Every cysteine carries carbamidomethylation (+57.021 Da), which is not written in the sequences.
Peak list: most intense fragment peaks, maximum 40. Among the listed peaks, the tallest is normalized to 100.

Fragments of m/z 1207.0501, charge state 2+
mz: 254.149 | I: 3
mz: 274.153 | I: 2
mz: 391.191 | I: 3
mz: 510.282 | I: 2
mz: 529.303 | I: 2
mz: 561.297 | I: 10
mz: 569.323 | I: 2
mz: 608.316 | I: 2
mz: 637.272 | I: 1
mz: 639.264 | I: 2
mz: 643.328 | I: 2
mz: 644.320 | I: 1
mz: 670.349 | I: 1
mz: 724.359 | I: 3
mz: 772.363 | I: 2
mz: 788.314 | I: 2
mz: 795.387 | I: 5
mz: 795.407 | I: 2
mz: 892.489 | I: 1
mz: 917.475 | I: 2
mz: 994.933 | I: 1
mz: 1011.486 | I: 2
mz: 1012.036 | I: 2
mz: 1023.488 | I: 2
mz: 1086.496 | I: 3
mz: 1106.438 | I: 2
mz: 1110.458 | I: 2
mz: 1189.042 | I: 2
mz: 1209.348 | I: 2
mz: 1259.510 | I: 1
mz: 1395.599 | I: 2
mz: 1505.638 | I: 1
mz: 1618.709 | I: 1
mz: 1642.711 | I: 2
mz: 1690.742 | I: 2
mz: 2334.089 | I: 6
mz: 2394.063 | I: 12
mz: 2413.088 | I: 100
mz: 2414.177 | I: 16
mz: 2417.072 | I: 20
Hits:
1) LEAITDEENDM[+15.9949]LDLAYGLTDR [0.90]
PTMs: oxidation on M11
Chemical formula: C101H161N25O41S
Monoisotopic mass: 2412.1003 Da
Precursor mass error: -6.0 ppm
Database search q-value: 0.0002
Species: Bos taurus
Assignments:
2413.088  prec
561.297  y5
391.191  y3
724.359  y6
795.407  y7
643.328  b6
772.363  b7
1259.510  b11-H2O
1618.709  b14
1505.638  b13

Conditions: Sample origin: Bos taurus. Experimental condition: strain: Holstein (donor dams); material: pooled embryos; setting: developed in vivo; time: 8-12 cell stage. Digestion: trypsin. Acquisition was done on timsTOF Pro.